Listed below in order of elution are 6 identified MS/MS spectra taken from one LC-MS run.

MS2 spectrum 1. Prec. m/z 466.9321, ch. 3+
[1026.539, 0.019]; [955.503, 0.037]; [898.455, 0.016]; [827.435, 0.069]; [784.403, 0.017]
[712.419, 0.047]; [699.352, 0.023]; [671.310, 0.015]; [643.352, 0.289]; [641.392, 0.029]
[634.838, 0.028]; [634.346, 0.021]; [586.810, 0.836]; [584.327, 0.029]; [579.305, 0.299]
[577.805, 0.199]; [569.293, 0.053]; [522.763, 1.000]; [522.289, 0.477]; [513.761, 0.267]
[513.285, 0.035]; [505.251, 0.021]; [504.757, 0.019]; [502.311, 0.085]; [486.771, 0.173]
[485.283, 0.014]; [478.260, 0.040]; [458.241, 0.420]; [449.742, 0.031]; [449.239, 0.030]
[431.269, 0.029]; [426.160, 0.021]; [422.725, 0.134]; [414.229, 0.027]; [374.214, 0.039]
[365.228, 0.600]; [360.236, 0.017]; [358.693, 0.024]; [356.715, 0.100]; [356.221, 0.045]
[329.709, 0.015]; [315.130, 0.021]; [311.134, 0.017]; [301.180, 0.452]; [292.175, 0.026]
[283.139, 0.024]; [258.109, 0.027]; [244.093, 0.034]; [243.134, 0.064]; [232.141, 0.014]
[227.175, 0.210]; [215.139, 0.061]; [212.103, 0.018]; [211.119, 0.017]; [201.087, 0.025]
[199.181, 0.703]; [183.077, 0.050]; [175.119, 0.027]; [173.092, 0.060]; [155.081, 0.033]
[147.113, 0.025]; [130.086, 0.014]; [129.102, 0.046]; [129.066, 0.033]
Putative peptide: LLEAGADARAAGRK [high]
PTMs: none
Chemical formula: C58H103N21O19
Peaks accounted for:
mz,ion
586.810,y(12)(2+)
199.181,a(2)
365.228,y(7)(2+)
522.289,y(11)(2+)
643.352,y(13)(2+)
227.175,b(2)
577.805,y(12)-H2O(2+)
486.771,y(10)(2+)
356.715,y(7)-NH3(2+)
502.311,y(5)
243.134,internal LE
215.139,internal LE-CO
173.092,internal EA-CO
183.077,internal EA-H2O
712.419,y(7)-NH3
129.102,y(1)-H2O
356.221,b(3)
478.260,y(10)-NH3(2+)
955.503,y(10)-NH3
513.285,y(11)-H2O(2+)
244.093,internal GAD
129.066,internal AG
449.742,y(9)-NH3(2+)
449.239,b(9)(2+)
431.269,y(4)
634.838,y(13)-NH3(2+)
414.229,y(8)-NH3(2+)
258.109,internal EAG
201.087,internal EA
147.113,y(1)
634.346,y(13)-H2O(2+)
315.130,internal AGAD
1026.539,y(11)-NH3
360.236,y(3)
329.709,y(6)(2+)
485.283,y(5)-NH3
130.086,y(1)-NH3

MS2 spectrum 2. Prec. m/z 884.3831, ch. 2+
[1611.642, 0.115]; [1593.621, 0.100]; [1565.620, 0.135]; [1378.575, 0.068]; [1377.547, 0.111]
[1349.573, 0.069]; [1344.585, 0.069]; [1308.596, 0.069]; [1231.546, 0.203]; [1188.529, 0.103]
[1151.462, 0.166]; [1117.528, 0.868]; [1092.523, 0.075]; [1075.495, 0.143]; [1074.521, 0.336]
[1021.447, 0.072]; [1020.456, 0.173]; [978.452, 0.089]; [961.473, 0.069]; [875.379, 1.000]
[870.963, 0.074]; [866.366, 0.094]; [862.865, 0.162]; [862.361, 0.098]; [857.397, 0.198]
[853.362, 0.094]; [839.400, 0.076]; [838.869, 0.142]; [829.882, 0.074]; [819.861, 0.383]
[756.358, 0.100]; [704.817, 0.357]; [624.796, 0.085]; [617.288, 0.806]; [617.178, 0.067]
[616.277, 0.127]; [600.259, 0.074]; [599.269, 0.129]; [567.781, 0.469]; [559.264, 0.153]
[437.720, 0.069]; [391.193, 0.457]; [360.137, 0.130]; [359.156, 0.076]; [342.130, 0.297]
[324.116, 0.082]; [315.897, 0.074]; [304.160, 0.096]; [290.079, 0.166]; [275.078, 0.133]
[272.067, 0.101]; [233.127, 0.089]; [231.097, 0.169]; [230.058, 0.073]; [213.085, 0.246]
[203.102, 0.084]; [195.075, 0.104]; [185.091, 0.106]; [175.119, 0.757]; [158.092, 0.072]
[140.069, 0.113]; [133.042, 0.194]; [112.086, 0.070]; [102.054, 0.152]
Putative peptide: ETEC(cam)NPYTRPESER [high]
PTMs: carbamidomethylation on C4
Chemical formula: C71H110N22O29S
Peaks accounted for:
mz,ion
875.379,precursor-H2O(2+)
1117.528,y(9)-NH3
617.288,y(5)
175.119,y(1)
567.781,y(9)(2+)
391.193,y(3)
819.861,y(13)(2+)
704.817,y(11)(2+)
342.130,b(3)-H2O
213.085,b(2)-H2O
1231.546,y(10)-NH3
857.397,y(7)-NH3
133.042,Imm-C(cam)
1020.456,y(8)-NH3
231.097,b(2)
290.079,internal EC(cam)
1151.462,b(9)
559.264,y(9)-NH3(2+)
102.054,a(1)
275.078,internal C(cam)N
360.137,b(3)
599.269,y(5)-H2O
616.277,y(10)-NH3(2+)
1377.547,b(11)
272.067,internal EC(cam)-H2O
756.358,y(6)-NH3
1593.621,b(13)
304.160,y(2)
624.796,y(10)(2+)
203.102,a(2)
600.259,y(5)-NH3
158.092,y(1)-NH3
112.086,Imm-R-NH3
437.720,y(7)(2+)
1349.573,a(11)
617.178,b(5)-NH3

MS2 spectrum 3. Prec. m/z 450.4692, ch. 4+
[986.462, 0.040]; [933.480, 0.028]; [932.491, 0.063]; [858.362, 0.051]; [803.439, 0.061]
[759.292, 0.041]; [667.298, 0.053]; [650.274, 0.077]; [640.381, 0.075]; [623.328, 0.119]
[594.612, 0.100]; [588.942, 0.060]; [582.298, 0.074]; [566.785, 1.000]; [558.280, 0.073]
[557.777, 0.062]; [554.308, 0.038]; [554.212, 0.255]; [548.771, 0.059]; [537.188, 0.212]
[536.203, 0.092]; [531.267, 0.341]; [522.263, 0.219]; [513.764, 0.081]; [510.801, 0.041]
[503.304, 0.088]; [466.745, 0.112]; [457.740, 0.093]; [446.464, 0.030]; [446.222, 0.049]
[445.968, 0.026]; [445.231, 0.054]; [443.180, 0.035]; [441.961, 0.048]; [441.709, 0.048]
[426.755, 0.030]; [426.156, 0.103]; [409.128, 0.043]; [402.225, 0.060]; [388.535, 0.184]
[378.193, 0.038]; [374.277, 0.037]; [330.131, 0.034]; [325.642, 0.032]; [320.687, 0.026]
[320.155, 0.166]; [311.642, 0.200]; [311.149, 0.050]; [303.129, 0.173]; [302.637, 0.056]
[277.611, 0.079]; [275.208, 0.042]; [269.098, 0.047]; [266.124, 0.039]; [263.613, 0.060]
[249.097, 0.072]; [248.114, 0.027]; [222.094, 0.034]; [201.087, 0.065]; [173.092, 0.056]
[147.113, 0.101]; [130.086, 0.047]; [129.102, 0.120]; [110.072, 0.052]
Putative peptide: QHC(cam)QIAEEYHEVKK [high]
PTMs: carbamidomethylation on C3
Chemical formula: C77H119N23O25S
Peaks accounted for:
mz,ion
566.785,y(9)(2+)
531.267,y(8)(2+)
554.212,b(4)
522.263,y(8)-H2O(2+)
537.188,b(4)-NH3
129.102,y(1)-H2O
623.328,y(10)(2+)
466.745,y(7)(2+)
426.156,b(3)
147.113,y(1)
457.740,y(7)-H2O(2+)
536.203,b(4)-H2O
277.611,b(4)(2+)
650.274,b(5)-NH3
640.381,y(5)
558.280,y(9)-H2O(2+) 13C
249.097,b(2)-NH3
201.087,internal AE
932.491,y(7)
557.777,y(9)-H2O(2+)
803.439,y(6)
402.225,y(6)(2+)
173.092,internal AE-CO
667.298,b(5)
110.072,Imm-H
446.222,precursor-H2O(4+) 13C
130.086,y(1)-NH3
269.098,b(4)-NH3(2+)
409.128,b(3)-NH3
275.208,y(2)
266.124,b(2)
378.193,y(9)(3+)
374.277,y(3)
330.131,internal AEE
325.642,b(5)-NH3(2+)
248.114,b(2)-H2O
445.968,precursor-H2O(4+)

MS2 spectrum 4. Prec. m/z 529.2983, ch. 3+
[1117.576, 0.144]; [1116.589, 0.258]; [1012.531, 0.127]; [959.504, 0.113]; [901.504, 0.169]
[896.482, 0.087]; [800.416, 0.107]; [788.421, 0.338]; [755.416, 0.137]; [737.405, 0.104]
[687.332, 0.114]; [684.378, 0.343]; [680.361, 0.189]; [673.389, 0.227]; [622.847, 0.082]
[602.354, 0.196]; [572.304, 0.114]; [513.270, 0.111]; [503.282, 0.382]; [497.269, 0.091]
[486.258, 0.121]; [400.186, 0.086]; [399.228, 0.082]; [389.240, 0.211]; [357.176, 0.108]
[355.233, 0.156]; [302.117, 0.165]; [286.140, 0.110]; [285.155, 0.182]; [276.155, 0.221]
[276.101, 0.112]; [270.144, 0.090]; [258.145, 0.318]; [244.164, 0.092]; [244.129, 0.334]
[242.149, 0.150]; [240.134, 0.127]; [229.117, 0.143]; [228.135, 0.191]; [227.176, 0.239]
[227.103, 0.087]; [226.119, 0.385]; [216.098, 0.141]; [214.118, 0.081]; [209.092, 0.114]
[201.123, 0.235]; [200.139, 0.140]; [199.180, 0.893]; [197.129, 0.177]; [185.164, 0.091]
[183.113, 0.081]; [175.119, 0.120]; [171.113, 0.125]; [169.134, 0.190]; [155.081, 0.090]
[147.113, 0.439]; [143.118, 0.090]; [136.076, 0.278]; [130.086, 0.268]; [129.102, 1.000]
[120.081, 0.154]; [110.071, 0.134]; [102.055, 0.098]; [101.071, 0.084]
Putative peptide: IIDKSQLDAVNLEK [high]
PTMs: none
Chemical formula: C69H120N18O24
Peaks accounted for:
mz,ion
129.102,y(1)-H2O
199.180,a(2)
147.113,y(1)
503.282,y(4)
788.421,y(7)
258.145,y(2)-H2O
130.086,y(1)-NH3
1116.589,y(10)
227.176,b(2)
673.389,y(6)
276.155,y(2)
389.240,y(3)
602.354,y(5)
680.361,y(12)(2+)
285.155,internal AVN
901.504,y(8)
1012.531,y(9)-NH3
486.258,y(4)-NH3
286.140,internal DAV
357.176,internal QLD
102.055,Imm-E
896.482,b(8)-NH3
400.186,internal DAVN
101.071,Imm-Q
622.847,y(11)(2+)

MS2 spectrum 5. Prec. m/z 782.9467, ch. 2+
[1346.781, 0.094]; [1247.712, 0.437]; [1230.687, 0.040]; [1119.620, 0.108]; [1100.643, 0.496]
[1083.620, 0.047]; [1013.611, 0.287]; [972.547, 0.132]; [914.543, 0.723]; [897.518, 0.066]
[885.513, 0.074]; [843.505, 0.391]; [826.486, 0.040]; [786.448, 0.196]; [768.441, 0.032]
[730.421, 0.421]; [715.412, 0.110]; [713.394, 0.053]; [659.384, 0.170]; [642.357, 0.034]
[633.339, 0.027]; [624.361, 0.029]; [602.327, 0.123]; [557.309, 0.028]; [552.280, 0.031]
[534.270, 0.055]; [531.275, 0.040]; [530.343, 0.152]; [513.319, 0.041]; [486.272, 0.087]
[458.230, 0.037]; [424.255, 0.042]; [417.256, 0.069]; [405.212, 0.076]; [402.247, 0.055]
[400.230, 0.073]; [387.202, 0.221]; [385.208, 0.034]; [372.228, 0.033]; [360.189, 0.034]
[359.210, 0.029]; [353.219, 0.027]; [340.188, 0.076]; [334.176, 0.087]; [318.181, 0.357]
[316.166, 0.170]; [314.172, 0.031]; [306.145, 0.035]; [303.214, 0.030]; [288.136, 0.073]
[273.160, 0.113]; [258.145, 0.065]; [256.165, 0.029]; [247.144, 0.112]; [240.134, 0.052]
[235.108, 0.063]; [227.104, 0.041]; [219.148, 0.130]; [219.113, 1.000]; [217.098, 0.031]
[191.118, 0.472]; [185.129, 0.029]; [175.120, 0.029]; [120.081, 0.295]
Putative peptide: AFVFSVALAEINRK [high]
PTMs: none
Chemical formula: C73H117N19O19
Peaks accounted for:
mz,ion
219.113,b(2)
914.543,y(8)
1100.643,y(10)
191.118,a(2)
1247.712,y(11)
730.421,y(6)
843.505,y(7)
318.181,b(3)
120.081,Imm-F
1013.611,y(9)
316.166,internal VFS-H2O
659.384,y(5)
530.343,y(4)
219.148,internal FV-CO
247.144,internal FV
1346.781,y(12)
334.176,internal VFS
405.212,internal FSVA
400.230,y(3)-NH3
417.256,y(3)
897.518,y(8)-NH3
258.145,internal SVA
235.108,internal FS
534.270,b(5)-H2O
713.394,y(6)-NH3
240.134,internal SVA-H2O
1083.620,y(10)-NH3
513.319,y(4)-NH3
1230.687,y(11)-NH3
826.486,y(7)-NH3
642.357,y(5)-NH3
385.208,internal ALAE
314.172,internal LAE
552.280,b(5)
217.098,internal FS-H2O
303.214,y(2)
185.129,internal AL
256.165,internal ALA
624.361,y(11)(2+)
633.339,b(6)-H2O

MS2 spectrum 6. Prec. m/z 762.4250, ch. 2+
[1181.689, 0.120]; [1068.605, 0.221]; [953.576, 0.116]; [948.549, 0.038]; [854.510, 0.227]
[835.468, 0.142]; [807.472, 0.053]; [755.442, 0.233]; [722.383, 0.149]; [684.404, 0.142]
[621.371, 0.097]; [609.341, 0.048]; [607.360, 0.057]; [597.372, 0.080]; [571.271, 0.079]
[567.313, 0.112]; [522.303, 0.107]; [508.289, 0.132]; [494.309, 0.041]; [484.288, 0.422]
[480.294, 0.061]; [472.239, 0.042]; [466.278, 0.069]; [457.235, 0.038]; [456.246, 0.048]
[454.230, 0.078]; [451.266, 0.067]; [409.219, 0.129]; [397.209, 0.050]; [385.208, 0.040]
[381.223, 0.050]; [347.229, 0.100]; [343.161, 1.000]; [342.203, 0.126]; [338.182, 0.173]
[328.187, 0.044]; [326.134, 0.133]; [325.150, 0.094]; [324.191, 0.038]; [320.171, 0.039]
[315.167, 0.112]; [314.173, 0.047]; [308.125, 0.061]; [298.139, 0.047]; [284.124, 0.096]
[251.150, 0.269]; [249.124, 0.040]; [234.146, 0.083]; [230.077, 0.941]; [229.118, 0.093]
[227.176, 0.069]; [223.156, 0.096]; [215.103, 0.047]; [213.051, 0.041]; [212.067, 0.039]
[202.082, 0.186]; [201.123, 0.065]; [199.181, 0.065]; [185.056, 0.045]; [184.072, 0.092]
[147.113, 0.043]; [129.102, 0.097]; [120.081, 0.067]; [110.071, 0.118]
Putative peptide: NDLLDVVASIHLSK [high]
PTMs: none
Chemical formula: C67H114N18O22
Peaks accounted for:
mz,ion
343.161,b(3)
230.077,b(2)
484.288,y(4)
251.150,internal IH
755.442,y(7)
854.510,y(8)
1068.605,y(10)
202.082,a(2)
338.182,internal SIH
684.404,y(6)
326.134,b(3)-NH3
409.219,internal ASIH
342.203,internal DLL
1181.689,y(11)
110.071,Imm-H
953.576,y(9)
315.167,a(3)
347.229,y(3)
129.102,y(1)-H2O
223.156,internal IH-CO
325.150,b(3)-H2O
229.118,internal DL
234.146,y(2)
597.372,y(5)
571.271,b(5)
466.278,y(4)-H2O
227.176,internal LL
451.266,internal SIHL
199.181,internal LL-CO
201.123,internal SI
456.246,b(4)
314.173,internal DVV
215.103,internal DV
328.187,internal LDV
147.113,y(1)
213.051,b(2)-NH3
385.208,internal DVVA
212.067,b(2)-H2O
320.171,internal SIH-H2O

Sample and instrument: Sample conditions: run type: standard. The spectra were recorded with HCD fragmentation. The peptides are synthetic standards.